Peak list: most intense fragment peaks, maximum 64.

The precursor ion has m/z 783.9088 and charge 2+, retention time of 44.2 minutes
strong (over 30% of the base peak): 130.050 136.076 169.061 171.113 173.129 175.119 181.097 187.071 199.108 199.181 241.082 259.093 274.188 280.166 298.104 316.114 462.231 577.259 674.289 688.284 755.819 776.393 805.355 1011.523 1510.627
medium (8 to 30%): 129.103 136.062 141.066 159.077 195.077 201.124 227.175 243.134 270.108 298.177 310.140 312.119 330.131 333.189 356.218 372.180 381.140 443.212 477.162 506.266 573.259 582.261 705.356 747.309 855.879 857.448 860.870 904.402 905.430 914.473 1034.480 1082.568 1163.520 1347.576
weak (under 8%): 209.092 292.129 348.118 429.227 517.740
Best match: IIEEAPGPGINSDVR, probability 99%
Modifications: none; Elemental formula: C67H111N19O24; Theoretical neutral mass: 1565.8049 Da; Mass error: -1.2 ppm; Bond coverage: 8 of 14; Protein's organism: Felis catus; Order not fixed by the main ion series: P8-D13
What each peak is: y1 175.119 | y2 274.188 | y8 857.448 | y8++ 429.227 | y9 914.473 | y10 1011.523 | y10++ 506.266 | y11 1082.568 | b2 227.175 | b3 356.218 | y5-NH3 573.259 | a2 199.181

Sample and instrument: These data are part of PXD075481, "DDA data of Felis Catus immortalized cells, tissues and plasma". The sample was obtained from Felis catus. Recorded for this sample: material: brain tissue; health: healthy. Digestion was done with trypsin. Instrument: Q Exactive HF; fragmentation: HCD.